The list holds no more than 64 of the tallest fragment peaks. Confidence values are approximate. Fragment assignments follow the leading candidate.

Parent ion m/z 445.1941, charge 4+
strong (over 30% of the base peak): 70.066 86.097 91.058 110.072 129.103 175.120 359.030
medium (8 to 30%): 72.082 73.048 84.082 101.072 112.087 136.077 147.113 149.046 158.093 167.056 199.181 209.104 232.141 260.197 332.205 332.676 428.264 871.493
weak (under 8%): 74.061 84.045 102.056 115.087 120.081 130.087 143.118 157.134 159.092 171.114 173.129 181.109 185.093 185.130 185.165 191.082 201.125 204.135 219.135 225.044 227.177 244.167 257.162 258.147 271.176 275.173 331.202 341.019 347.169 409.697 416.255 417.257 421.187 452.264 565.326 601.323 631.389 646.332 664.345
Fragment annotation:
ion	m/z
imm(P)	70.066
imm(V)	72.082
imm(T)	74.061
imm(E-H2O)	84.045
a1	101.072
imm(E)	102.056
imm(R-NH3)	112.087
imm(Y)	136.077
y1-NH3	158.093
y1	175.120
y2	232.141
y8(2+)	409.697
Suggested sequence: QPYC[Carbamidomethyl]TYM[Oxidation]TVEAGEGR
Estimated probability: 0.60

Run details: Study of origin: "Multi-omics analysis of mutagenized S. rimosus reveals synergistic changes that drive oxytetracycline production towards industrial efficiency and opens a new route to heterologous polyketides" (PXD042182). The origin of the sample is Streptomyces rimosus subsp. rimosus. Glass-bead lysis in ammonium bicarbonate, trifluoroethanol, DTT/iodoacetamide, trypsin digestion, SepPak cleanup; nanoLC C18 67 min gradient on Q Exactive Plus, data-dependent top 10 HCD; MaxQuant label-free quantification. Recorded for this sample: material: cells. The digest was prepared with trypsin. Processing: isotope clusters collapsed and converted to charge 1; other peaks left as measured.